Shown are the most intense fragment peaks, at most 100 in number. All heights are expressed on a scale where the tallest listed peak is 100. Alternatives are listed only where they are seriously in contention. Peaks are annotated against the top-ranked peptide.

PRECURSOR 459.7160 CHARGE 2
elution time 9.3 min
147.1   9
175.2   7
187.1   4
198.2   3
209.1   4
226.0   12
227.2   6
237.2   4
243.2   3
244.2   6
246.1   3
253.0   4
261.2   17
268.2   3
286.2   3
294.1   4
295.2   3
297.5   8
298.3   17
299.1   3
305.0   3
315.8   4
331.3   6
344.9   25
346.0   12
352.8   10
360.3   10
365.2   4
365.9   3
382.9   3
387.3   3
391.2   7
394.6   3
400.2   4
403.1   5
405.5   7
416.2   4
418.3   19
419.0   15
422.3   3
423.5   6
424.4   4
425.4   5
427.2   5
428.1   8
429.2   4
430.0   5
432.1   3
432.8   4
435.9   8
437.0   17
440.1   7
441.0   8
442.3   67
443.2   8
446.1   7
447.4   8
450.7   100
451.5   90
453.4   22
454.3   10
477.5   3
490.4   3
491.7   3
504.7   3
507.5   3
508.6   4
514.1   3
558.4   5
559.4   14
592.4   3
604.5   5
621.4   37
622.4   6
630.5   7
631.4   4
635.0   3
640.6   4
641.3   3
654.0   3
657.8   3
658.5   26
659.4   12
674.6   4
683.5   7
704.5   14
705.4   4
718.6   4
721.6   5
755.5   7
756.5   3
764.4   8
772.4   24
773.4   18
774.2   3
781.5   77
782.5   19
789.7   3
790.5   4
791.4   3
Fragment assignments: y1+ (147.1); y2+ (261.2); y3+ (360.3); y4+ (507.5); y5+ (621.4); y6+ (781.5); b2+ (298.3); b4+ (559.4); b5+ (658.5); b6+ (772.4); y2-NH3+ (244.2); y4-NH3+ (490.4); y6-NH3+ (764.4); prec-H2O++ (450.7); y5+ isotope (622.4); b5+ isotope (659.4); y6+ isotope (782.5)
Rank 1: HC[Carbamidomethyl]NFVNK (99%)
Formula: C39H59N13O11S
Calculated monoisotopic mass: 917.4178 Da
Precursor error: -0.4 ppm
Share of listed intensity explained: 38%
Bond coverage: 6 of 6
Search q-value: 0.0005
Precursor neutral mass: 917.417 Da

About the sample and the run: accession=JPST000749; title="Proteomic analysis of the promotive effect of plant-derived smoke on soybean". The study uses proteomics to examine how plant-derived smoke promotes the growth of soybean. Experimental condition: organism: Glycine max (soybean). Digest: trypsin. Tandem mass spectra were obtained on LTQ Orbitrap. Fragment m/z values are accurate only to about 0.5.